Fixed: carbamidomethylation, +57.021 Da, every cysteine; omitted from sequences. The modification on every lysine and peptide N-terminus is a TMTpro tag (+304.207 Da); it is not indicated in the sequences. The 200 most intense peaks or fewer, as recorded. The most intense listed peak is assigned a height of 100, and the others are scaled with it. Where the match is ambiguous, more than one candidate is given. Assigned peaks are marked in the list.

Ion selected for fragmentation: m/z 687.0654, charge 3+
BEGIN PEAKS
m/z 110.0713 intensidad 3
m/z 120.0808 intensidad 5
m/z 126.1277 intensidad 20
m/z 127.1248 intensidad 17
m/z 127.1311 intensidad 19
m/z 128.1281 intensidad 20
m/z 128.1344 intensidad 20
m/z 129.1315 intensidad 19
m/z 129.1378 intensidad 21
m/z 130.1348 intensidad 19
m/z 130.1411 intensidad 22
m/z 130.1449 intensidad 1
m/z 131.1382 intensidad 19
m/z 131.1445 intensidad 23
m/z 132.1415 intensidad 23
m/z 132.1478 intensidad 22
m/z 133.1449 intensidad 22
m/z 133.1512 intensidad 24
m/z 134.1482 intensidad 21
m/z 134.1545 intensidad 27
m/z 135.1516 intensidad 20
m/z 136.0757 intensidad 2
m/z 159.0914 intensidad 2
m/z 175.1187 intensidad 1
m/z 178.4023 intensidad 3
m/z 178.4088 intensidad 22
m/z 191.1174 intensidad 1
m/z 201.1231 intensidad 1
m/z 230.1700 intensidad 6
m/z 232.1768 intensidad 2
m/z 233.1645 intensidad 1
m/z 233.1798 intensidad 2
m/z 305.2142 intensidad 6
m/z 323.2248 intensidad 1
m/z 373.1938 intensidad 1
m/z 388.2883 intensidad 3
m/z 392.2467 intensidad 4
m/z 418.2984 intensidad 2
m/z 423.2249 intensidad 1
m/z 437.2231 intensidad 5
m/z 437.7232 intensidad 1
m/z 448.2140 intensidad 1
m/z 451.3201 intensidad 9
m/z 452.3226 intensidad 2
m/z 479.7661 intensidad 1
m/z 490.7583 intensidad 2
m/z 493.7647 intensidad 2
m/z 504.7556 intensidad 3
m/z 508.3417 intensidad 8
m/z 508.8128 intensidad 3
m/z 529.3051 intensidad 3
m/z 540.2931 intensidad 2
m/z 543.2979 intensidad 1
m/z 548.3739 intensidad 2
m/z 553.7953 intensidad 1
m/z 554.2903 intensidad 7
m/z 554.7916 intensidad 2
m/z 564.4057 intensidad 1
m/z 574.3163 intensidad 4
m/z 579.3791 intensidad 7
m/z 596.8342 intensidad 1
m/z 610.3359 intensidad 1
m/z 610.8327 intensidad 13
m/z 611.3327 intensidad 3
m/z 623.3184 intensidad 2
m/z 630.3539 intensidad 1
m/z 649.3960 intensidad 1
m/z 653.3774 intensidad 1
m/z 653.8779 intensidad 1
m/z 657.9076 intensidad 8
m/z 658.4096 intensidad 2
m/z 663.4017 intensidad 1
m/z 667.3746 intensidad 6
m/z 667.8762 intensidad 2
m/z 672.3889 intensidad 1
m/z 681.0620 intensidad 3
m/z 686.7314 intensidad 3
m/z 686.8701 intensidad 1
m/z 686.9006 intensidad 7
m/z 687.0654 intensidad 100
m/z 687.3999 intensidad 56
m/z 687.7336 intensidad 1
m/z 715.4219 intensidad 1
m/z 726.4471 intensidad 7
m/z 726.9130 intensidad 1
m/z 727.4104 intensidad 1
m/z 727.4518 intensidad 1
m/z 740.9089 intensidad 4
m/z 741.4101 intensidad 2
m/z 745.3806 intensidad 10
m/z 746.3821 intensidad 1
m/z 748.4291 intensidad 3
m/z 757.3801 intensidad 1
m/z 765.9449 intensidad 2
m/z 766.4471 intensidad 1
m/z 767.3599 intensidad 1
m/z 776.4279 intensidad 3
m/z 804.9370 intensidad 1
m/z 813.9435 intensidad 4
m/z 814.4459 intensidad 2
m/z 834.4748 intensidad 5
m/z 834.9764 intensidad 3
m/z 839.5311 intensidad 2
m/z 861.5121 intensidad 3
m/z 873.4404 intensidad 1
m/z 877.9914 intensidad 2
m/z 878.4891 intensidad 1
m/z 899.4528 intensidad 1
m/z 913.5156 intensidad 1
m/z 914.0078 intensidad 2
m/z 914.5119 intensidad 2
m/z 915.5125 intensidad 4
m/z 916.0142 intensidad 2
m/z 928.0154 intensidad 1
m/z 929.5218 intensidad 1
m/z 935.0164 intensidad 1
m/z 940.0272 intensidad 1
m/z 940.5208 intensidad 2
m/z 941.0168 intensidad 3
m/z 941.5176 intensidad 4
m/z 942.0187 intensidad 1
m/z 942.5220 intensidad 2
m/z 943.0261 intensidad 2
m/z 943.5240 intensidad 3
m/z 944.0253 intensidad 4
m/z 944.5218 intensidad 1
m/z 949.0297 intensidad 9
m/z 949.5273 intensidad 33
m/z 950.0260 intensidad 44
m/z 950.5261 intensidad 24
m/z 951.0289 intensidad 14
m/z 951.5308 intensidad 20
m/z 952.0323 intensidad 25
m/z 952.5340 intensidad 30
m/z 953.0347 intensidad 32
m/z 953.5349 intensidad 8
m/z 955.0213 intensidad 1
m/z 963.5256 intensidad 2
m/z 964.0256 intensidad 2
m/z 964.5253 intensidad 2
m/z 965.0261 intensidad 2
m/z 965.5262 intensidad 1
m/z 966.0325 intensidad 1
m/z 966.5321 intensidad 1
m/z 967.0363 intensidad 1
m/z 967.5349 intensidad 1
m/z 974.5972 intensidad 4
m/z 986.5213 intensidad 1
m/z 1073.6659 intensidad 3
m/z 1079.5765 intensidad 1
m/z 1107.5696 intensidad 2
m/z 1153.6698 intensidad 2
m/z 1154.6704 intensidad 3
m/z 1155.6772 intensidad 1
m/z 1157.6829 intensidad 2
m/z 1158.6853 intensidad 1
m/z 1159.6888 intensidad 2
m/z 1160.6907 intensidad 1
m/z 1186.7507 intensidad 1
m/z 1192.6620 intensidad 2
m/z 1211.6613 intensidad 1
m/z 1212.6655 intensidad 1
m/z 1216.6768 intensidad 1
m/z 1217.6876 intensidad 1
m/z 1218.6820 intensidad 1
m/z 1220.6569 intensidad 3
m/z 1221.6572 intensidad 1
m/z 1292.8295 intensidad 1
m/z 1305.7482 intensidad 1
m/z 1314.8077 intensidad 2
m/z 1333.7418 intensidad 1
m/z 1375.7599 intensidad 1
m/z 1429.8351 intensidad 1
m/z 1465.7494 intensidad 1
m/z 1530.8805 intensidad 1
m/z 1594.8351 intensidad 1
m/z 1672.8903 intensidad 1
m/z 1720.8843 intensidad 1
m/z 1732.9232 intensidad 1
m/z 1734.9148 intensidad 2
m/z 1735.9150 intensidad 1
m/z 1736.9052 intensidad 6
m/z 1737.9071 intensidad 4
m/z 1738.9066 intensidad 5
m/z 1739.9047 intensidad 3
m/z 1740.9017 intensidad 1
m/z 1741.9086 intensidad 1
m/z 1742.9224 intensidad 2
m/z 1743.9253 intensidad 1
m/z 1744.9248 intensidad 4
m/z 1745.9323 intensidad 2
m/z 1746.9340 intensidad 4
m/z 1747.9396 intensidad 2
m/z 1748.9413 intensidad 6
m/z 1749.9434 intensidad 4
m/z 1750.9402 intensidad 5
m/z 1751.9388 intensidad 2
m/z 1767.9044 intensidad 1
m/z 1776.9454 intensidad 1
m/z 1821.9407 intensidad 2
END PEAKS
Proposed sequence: no peptide assigned

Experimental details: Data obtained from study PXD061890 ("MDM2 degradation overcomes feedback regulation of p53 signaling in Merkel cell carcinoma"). The sample material stems from Homo sapiens. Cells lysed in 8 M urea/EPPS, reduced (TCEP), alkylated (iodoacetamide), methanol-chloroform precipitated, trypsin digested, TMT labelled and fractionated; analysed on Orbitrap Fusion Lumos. Proteolysis was carried out with trypsin. Instrument used: Orbitrap Fusion Lumos. Fragmentation used: HCD.